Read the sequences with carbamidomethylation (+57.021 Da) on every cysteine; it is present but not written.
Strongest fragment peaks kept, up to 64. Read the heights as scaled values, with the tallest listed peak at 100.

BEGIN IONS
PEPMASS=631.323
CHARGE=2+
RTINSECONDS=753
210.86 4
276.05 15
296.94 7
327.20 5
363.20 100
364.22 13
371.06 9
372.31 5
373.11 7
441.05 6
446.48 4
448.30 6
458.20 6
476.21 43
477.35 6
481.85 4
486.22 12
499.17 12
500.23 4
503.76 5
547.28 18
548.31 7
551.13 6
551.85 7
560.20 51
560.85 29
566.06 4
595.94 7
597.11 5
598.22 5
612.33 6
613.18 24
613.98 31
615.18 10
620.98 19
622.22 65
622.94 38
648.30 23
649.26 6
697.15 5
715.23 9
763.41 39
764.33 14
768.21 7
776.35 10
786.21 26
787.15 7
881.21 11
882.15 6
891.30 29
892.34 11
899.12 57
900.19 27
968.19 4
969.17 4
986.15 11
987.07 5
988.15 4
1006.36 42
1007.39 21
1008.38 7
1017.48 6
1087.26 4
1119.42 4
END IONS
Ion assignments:
363.20,y_3
622.22,parent-18^2
899.12,b_9
560.20,y_10^2
476.21,y_4
1006.36,y_9
763.41,y_7
613.98,b_6
891.30,y_8
900.19,b_9 M+1
786.21,b_8
648.30,y_6
1007.39,y_9 M+1
547.28,y_5
276.05,y_2
764.33,y_7 M+1
364.22,y_3 M+1
499.17,b_5
892.34,y_8 M+1
881.21,b_9-18
986.15,b_10
715.23,b_7
371.06,b_4
768.21,b_8-18
787.15,b_8 M+1
548.31,y_5 M+1
882.15,b_9-18 M+1
649.26,y_6 M+1
477.35,y_4 M+1
458.20,y_4-18
987.07,b_10 M+1
503.76,y_9^2
697.15,b_7-18
500.23,b_5 M+1
1119.42,y_10
1087.26,b_11
Top candidate: AALDQDTALSTR [99%]
Molecular formula: C51H88N16O21
Matched intensity: 75%
Bond coverage: 10 of 11
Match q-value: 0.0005
Precursor neutral mass: 1260.631 Da
Residues whose order the peaks leave open: none

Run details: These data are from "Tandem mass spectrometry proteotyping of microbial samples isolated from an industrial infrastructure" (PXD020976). Enzyme used for proteolysis: trypsin. The data come from LTQ Orbitrap. Fragment tolerance: 0.5 m/z.